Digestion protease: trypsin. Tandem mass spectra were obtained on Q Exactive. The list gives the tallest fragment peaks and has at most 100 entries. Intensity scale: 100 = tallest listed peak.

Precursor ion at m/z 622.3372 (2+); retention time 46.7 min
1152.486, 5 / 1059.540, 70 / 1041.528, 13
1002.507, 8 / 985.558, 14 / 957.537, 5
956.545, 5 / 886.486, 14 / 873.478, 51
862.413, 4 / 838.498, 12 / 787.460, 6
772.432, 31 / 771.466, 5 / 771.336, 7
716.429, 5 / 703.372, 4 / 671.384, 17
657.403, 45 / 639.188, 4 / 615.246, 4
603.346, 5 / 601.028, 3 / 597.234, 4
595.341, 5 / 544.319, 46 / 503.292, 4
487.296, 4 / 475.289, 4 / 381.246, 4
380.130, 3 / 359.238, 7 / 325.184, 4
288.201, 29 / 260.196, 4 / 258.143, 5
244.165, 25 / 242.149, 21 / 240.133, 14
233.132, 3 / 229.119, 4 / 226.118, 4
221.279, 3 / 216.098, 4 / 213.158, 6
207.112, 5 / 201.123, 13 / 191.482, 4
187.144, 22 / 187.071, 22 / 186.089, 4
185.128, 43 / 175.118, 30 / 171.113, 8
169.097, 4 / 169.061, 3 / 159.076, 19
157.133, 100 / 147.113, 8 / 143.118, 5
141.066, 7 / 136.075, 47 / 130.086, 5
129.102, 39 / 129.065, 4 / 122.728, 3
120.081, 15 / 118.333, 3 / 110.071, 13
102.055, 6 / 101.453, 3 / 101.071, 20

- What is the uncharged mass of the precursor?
  Neutral mass = 2 × (m/z − 1.00728) = 1242.660 Da.

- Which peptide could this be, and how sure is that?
  ALGETDLGQALR
Match probability: 0.99
Other candidates: -

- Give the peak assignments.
  175.118 y1
288.201 y2
359.238 y3
487.296 y4
544.319 y5
657.403 y6
772.432 y7
873.478 y8
1002.507 y9
1059.540 y10
185.128 b2
242.149 b3
1041.528 y10-H2O
157.133 a2
143.118 int LG-CO
159.076 int GE-CO
169.061 int GE-H2O
171.113 int LG
186.089 int GQ
187.071 int GE
201.123 int DL-CO
229.119 int DL
101.071 Imm-Q
102.055 Imm-E

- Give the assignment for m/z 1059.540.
  Assignment for m/z 1059.540: y10, i.e. the last 10 residues (GETDLGQALR), charge 1+.

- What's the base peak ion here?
  The ion a2 accounts for m/z 157.133: the first 2 residues (AL), charge 1+, minus CO.

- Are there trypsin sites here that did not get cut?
  None were missed.